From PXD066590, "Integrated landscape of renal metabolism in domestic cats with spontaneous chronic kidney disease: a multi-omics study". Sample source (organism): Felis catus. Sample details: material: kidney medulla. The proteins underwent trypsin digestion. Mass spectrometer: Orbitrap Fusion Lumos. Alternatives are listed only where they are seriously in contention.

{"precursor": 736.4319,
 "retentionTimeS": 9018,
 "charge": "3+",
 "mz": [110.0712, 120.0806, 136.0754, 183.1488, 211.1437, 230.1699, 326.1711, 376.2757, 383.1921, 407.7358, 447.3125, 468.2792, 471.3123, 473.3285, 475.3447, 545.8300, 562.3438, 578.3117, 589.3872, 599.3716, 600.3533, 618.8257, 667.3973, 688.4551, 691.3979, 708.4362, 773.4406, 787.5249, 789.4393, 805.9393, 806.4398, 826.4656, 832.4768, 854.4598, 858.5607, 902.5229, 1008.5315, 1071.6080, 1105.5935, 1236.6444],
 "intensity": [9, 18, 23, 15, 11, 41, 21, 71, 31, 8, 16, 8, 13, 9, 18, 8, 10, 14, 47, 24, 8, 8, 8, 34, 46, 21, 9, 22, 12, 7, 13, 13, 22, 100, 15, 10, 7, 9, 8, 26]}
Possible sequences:
  [TMT6plex]-YNALYPLDGLAVVNVK[TMT6plex] [almost certain]
Mass error: -1.3 ppm; Explained intensity: 68%; Cleavages seen: 10 of 15; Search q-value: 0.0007; From protein: Exocyst complex component 8 (EXOC8, A0ABI7XLJ6); Protein's organism: Felis catus; Neutral mass: 2206.274 Da; Residues the ladder does not order: Y1-A3, P6-G9
Ion assignments: {"136.0754": "imm Y", "183.1488": "internal PL-CO", "211.1437": "internal PL", "230.1699": "whole tag", "326.1711": "internal PLD", "376.2757": "y1", "383.1921": "internal PLDG", "475.3447": "y2", "578.3117": "b3", "589.3872": "y3", "688.4551": "y4", "691.3979": "b4", "787.5249": "y5", "826.4656": "a5", "854.4598": "b5", "858.5607": "y6", "1236.6444": "b9"}